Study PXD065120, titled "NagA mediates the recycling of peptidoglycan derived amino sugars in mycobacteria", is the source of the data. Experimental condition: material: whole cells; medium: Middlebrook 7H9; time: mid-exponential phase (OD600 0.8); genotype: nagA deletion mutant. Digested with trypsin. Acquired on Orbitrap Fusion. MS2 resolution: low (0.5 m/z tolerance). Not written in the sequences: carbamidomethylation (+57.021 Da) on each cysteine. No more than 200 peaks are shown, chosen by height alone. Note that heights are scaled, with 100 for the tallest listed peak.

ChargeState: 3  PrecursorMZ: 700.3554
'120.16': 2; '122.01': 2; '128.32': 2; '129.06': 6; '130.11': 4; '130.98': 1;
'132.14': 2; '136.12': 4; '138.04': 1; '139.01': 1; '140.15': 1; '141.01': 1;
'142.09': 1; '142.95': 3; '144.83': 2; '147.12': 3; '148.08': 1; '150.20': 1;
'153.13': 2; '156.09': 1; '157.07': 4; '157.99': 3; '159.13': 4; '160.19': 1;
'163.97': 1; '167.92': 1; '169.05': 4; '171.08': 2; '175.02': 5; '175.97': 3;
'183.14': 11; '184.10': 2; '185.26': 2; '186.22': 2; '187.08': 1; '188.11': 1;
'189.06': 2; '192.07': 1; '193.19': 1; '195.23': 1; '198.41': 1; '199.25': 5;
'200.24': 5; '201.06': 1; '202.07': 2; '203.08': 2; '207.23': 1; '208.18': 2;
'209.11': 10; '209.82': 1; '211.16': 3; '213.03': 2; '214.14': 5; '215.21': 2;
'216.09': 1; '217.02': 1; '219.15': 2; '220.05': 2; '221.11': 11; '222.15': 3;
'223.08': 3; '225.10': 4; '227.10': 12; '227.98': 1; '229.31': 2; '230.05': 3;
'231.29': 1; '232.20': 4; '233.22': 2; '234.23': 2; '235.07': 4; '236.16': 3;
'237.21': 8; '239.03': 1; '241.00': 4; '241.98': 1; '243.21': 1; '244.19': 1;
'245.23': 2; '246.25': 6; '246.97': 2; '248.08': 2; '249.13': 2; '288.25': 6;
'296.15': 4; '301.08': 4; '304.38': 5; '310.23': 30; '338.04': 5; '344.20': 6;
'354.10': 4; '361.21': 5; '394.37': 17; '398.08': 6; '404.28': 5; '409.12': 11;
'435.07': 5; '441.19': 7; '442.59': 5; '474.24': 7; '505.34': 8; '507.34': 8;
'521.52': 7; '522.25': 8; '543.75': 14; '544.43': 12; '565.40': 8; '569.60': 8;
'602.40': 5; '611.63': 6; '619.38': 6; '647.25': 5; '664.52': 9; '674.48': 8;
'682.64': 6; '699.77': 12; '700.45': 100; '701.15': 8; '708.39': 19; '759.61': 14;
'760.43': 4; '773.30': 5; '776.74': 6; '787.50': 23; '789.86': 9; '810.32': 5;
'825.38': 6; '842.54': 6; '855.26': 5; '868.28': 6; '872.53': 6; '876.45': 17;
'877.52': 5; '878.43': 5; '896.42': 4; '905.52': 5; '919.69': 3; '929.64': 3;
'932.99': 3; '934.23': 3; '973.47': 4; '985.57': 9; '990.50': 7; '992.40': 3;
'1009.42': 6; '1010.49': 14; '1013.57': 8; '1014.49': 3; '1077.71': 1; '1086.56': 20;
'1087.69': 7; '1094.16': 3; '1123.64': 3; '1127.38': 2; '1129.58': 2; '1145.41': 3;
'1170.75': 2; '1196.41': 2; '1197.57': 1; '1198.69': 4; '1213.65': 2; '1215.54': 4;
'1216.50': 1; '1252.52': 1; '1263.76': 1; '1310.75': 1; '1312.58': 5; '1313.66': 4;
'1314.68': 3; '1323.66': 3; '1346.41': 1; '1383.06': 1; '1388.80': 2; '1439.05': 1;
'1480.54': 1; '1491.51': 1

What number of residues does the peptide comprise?
A total of 19 residues.

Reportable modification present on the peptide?
No modifications to list.

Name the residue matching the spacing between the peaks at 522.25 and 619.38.
The spacing comes out at 97.13. That corresponds to proline (P), residue mass 97.05.

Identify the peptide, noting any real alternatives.
HRDLPPAPEPLSDAEVAER [99%]

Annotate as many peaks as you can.
175.02 y1 | 304.38 y2 | 474.24 y4 | 674.48 y6 | 876.45 y8 | 1086.56 y10 | 543.75 y10(2+) | 1215.54 y11 | 1312.58 y12 | 789.86 y15(2+) | 409.12 b3 | 522.25 b4 | 619.38 b5 | 310.23 b5(2+) | 787.50 b7 | 394.37 b7(2+) | 1013.57 b9 | 507.34 b9(2+) | 1310.75 b12 | 505.34 b4-NH3 | 602.40 b5-NH3 | 877.52 y8 iso1 | 1014.49 b9 iso1 | 1087.69 y10 iso1 | 1216.50 y11 iso1 | 1313.66 y12 iso1

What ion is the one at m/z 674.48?
Peak m/z 674.48 -> y6: the last 6 residues (AEVAER), charge 1+.